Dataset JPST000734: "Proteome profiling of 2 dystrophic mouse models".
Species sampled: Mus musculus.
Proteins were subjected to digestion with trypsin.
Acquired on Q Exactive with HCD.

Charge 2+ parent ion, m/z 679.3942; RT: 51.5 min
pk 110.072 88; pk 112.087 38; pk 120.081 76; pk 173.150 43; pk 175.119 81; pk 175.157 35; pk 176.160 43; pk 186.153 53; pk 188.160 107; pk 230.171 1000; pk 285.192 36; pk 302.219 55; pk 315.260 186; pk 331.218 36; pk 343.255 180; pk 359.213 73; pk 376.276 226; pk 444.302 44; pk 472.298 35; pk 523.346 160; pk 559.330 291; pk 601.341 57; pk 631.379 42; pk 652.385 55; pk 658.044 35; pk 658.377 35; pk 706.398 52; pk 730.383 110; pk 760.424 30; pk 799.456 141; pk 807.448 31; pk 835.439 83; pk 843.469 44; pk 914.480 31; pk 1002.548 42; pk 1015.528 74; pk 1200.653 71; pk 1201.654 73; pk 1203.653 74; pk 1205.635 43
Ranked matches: {"[+229.1629]-ITDFEFK[+229.1629]": "firm, 99%"}
Modifications: a TMT 6/10/11-plex tag on the N-terminus and a TMT 6/10/11-plex tag on K7
Chemical formula: C59[13C]8H102N10[15N]2O17
Calculated monoisotopic mass: 1356.7695 Da
Mass error: +3.2 ppm
Backbone bonds with an ion: 6 of 6
From protein: MOB kinase activator 2 (Mob2, Q8VI63)
Protein's organism: Mus musculus
What each peak is:
ion	m/z
whole tag	230.171
b3	559.330
y1	376.276
a1	315.260
b1	343.255
y2	523.346
y4	799.456
b5	835.439
imm. F	120.081
y6	1015.528
y3	652.385
b4	706.398
b2	444.302
y5	914.480
a5	807.448